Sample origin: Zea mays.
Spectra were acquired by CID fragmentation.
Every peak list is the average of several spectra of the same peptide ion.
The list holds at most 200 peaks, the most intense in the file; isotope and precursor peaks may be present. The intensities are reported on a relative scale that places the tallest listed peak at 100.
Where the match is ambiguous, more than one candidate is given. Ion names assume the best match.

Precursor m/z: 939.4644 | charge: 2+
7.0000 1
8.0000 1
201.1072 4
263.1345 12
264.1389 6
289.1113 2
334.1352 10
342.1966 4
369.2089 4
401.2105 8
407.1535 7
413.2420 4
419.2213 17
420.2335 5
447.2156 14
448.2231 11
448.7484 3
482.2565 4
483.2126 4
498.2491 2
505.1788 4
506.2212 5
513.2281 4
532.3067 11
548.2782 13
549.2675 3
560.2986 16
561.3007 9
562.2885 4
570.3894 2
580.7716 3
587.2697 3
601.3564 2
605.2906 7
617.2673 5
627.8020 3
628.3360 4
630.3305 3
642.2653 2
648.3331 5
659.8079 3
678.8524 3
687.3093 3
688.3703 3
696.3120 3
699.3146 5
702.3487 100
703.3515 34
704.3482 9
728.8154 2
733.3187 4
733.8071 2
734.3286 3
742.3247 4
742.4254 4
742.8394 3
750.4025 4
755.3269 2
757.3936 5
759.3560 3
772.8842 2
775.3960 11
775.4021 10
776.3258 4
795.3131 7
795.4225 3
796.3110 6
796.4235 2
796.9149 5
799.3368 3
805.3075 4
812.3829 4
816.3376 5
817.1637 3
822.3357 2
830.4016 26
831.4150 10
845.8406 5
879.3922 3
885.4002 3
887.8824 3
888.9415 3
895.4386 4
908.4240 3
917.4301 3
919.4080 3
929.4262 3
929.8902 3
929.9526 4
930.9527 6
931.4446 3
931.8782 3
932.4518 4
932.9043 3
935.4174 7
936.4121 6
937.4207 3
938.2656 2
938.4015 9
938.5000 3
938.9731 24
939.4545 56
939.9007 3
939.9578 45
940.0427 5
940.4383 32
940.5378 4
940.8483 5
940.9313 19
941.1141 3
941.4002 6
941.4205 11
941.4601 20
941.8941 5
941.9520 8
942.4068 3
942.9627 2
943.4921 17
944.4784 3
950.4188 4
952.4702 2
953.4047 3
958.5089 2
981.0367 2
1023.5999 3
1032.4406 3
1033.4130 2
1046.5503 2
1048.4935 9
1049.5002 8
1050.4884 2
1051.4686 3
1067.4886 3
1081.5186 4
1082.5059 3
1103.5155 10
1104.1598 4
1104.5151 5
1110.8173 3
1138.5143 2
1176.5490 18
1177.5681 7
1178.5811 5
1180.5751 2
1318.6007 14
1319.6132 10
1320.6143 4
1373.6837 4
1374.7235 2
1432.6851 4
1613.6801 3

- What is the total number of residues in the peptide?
  The peptide is 16 residues long.

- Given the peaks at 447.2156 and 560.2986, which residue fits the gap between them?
  The gap is 113.0830, which matches leucine or isoleucine (L/I), residue mass 113.0841.

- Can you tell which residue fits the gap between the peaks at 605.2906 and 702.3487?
  Spacing 97.0581 -> proline (P), residue mass 97.0528.

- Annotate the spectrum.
  y6 702.3487
precursor++ 939.4545
precursor++ iso1 939.9578
y6 iso1 703.3515
y7 830.4016
b10 1176.5490
y8 943.4921
a4 419.2213
b5 560.2986
y11 1318.6007
b4 447.2156
y4 548.2782
b7 775.3960
a5 532.3067
y11 iso1 1319.6132
y7 iso1 831.4150
y9 1103.5155
b3 334.1352
b9 1048.4935
b5 iso1 561.3007
y6 iso2 704.3482
b9 iso1 1049.5002
y5 605.2906
b10 iso1 1177.5681
b8 935.4174
precursor-NH3++ 930.9527
b8 iso1 936.4121
y9 iso1 1104.5151
b10 iso2 1178.5811
b7-H2O 757.3936
y7-H2O 812.3829
int DII 342.1966
y11 iso2 1320.6143
y11++ 659.8079
y5-H2O 587.2697
precursor-NH3++ iso1 931.4446
b8 iso2 937.4207
b8-H2O 917.4301
b9 iso2 1050.4884
y13++ 772.8842

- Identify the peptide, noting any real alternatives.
  1. FADIISQC(cam)IQPGPEFR - 0.99

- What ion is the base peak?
  The identity of the m/z 702.3487 peak is y6: the last 6 residues (PGPEFR), charge 1+.

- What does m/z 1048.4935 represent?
  The m/z 1048.4935 peak is b9, meaning the first 9 residues (FADIISQCI), charge 1+.

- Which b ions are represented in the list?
  b3, b4, b5, b7, b8, b9 and b10.